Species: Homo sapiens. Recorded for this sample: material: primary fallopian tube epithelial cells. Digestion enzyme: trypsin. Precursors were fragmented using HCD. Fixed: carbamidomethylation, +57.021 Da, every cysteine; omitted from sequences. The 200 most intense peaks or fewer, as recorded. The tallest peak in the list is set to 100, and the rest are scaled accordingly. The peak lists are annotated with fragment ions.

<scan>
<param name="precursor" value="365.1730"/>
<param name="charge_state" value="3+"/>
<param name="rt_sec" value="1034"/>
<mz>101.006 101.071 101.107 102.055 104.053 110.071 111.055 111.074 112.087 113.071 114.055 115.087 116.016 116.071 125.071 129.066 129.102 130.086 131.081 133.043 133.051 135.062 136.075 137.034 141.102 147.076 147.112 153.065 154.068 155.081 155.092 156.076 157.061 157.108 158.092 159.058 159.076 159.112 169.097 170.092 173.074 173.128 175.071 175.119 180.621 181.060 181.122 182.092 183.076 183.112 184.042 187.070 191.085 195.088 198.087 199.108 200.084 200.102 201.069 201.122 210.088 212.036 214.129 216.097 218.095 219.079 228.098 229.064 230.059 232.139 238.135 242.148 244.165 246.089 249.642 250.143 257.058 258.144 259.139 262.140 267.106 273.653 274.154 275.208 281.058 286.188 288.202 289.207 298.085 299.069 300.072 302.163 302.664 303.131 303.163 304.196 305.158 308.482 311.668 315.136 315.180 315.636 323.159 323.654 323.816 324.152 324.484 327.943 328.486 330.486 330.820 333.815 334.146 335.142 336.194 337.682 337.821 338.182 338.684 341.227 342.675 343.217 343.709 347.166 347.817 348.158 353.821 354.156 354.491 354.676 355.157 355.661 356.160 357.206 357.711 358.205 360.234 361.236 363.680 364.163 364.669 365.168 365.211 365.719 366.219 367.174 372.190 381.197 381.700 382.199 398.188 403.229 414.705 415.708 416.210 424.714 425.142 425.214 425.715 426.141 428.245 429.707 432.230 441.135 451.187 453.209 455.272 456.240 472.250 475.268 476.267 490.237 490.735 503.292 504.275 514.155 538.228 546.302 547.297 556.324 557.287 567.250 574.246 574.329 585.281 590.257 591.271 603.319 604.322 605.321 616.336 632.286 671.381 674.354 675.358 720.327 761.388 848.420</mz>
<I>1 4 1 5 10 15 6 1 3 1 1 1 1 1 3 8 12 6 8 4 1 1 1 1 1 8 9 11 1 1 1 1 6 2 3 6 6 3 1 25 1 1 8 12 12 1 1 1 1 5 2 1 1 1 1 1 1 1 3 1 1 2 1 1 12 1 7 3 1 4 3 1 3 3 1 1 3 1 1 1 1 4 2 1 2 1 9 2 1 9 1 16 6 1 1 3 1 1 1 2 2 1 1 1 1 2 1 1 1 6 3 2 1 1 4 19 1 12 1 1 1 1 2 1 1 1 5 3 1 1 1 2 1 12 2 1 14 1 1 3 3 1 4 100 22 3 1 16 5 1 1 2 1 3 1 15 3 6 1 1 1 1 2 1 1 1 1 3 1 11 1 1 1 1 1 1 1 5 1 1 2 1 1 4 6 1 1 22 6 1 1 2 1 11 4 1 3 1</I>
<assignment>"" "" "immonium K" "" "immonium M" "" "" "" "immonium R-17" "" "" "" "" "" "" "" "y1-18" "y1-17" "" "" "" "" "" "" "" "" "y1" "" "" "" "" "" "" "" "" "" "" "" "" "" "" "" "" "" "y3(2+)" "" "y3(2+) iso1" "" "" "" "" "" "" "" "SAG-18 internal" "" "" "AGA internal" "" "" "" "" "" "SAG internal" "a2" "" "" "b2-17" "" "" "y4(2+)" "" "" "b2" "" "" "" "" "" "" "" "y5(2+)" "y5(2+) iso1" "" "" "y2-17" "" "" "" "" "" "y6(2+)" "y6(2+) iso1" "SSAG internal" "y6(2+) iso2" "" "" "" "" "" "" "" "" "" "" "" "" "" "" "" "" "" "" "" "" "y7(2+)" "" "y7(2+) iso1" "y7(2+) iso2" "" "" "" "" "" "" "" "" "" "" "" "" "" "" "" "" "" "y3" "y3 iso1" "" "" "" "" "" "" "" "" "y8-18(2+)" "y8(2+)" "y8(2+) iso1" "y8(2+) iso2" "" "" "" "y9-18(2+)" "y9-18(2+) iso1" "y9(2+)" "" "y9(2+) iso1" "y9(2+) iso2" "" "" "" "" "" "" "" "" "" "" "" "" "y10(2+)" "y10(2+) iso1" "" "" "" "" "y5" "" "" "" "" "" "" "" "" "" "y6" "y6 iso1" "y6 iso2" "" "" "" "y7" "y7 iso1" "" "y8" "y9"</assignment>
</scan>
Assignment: NMSSAGADGRK (near certain)
Elemental formula: C41H72N16O17S; Error: -0.9 ppm; Intensity explained: 34%; Cleavages seen: 9 of 10; Species: Homo sapiens; Neutral mass: 1092.497 Da; Residues whose order the peaks leave open: G9-R10